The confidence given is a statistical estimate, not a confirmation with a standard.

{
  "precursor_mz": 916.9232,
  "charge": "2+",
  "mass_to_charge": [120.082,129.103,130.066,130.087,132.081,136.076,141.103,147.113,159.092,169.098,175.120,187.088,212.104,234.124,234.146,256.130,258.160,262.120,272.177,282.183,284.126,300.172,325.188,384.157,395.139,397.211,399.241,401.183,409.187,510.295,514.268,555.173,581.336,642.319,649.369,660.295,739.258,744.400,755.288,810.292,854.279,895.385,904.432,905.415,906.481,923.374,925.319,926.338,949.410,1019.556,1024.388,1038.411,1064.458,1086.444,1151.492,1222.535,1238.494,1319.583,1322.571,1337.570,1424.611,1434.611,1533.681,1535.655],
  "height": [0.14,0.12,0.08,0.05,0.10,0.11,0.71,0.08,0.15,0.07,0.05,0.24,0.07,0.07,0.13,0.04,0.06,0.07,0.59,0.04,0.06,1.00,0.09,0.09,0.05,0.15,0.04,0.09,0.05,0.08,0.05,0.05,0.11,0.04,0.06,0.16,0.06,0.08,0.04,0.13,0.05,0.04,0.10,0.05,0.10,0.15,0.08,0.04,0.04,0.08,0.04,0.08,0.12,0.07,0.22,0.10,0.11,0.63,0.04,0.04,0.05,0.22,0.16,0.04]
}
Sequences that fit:
1. LWVDPASC[+57.0215]C[+57.0215]YALYSK	confident, 99%
PTMs: carbamidomethylation on C8 and carbamidomethylation on C9; Chemical formula: C83H121N19O24S2; Theoretical neutral mass: 1831.8273 Da; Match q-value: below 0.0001; Precursor neutral mass: 1831.832 Da; Order not shown by the fragments: L1-W2
Ions assigned: {"y1": 147.113, "y2": 234.146, "y3": 397.211, "y4": 510.295, "y5": 581.336, "y6": 744.400, "y7": 904.432, "y8": 1064.458, "y9": 1151.492, "y10": 1222.535, "y11": 1319.583, "y11(2+)": 660.295, "y12": 1434.611, "y13": 1533.681, "b2": 300.172, "b3": 399.241, "b4": 514.268, "y1-H2O": 129.103, "y1-NH3": 130.087, "a2": 272.177, "int(PA-CO)": 141.103, "int(PA)": 169.098, "int(PAS)": 256.130, "int(DPA)": 284.126, "int(C[+57.0215]YA)": 395.139, "int(WVD)": 401.183, "int(C[+57.0215]C[+57.0215]YA)": 555.173, "int(PASC[+57.0215]C[+57.0215]Y)": 739.258, "imm Y": 136.076, "imm W": 159.092}

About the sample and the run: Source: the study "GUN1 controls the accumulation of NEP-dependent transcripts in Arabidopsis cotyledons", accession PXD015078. The sample was prepared from Arabidopsis thaliana. Experimental condition: strain: Col-0; genotype: wild type; material: seedlings (cotyledons); treatment: none (no lincomycin); time: 6 days after sowing; extract: soluble protein fraction. The enzyme used for digestion was trypsin. Measured on Q Exactive.